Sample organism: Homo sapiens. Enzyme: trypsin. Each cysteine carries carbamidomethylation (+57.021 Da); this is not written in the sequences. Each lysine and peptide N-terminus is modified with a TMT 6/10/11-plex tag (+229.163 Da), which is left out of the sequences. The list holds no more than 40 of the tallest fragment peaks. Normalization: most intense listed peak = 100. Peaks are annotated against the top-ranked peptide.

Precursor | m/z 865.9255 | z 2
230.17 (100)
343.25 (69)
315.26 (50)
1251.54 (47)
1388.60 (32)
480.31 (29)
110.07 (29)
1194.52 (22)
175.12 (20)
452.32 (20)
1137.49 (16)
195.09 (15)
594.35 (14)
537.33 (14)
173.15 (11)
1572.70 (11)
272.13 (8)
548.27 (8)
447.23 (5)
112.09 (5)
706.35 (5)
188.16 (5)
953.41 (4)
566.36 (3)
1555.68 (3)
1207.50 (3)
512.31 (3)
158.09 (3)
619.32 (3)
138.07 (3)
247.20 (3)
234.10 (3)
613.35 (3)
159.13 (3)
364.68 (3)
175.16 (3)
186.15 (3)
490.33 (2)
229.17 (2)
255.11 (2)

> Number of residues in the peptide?
The peptide is 15 residues long.

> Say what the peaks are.
H immonium: 110.07
R-NH3 immonium: 112.09
y1-NH3+: 158.09
y1+: 175.12
int. HG: 195.09
tag ion: 230.17
y2-NH3+: 272.13
a1+: 315.26
b1+: 343.25
y4+: 447.23
a2+: 452.32
b2+: 480.31
b3+: 537.33
y5+: 548.27
a4+: 566.36
b4+: 594.35
y6+: 619.32
y7+: 706.35
y9+: 953.41
y11+: 1137.49
y12+: 1194.52
y13+: 1251.54
y14+: 1388.60

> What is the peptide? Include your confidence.
* LHGGPSSCSATGTNR [0.99]

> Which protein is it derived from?
Protease 1 (P15636, Achromobacter lyticus), residues 414 to 428.

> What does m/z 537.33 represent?
That's b3+ at m/z 537.33, in other words the first 3 residues (LHG), charge 1+.

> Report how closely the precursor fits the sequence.
Computed m/z 865.9257, giving -0.2 ppm error.